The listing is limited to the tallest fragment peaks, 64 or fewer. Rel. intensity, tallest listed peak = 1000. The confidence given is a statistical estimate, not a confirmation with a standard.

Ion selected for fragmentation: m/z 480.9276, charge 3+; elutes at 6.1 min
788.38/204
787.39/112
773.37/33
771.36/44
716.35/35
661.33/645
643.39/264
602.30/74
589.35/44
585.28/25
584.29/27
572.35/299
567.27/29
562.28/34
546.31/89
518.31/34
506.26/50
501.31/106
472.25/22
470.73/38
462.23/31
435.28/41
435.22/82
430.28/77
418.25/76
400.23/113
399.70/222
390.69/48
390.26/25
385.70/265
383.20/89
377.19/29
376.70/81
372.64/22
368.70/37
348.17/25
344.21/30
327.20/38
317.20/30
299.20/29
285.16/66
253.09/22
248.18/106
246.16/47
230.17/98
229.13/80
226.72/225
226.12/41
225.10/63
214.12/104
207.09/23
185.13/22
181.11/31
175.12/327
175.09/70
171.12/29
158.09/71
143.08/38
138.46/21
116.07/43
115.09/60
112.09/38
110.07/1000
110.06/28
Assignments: 175.12 -> y1, 430.28 -> y4, 501.31 -> y5, 572.35 -> y6, 643.39 -> y7, 317.20 -> b1, 418.25 -> b2, 546.31 -> b3, 661.33 -> b4, 399.70 -> b5 2+, 435.22 -> b6 2+, 470.73 -> b7 2+, 506.26 -> b8 2+, 158.09 -> y1-NH3, 229.13 -> y2-NH3, 400.23 -> b2-H2O, 390.69 -> b5-H2O 2+, 462.23 -> b7-NH3 2+, 390.26 -> a2, 518.31 -> a3, 115.09 -> internal AA-CO, 143.08 -> internal AA, 185.13 -> internal AI, 214.12 -> internal AAA, 225.10 -> internal DH-CO, 253.09 -> internal DH, 285.16 -> internal AAAA, 327.20 -> internal AAAI, 110.07 -> Imm-H, 112.09 -> Imm-R-NH3, 230.17 -> tag ion
Peptide: (tmt)-STQDHAAAAIAR - 99%
PTMs: a TMT 6/10/11-plex tag on the N-terminus | Mass error: -5.1 ppm | Explained intensity: 68% | Cleavages seen: 9 of 11 | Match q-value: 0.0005 | Observed mass: 1439.761 Da | Residues whose order the peaks leave open: A9-A11

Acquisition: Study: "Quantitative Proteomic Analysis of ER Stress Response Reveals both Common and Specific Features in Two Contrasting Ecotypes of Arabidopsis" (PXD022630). Source organism: Arabidopsis thaliana. Enzymatic digestion was performed using trypsin. Mass spectrometer Q Exactive, fragmentation HCD.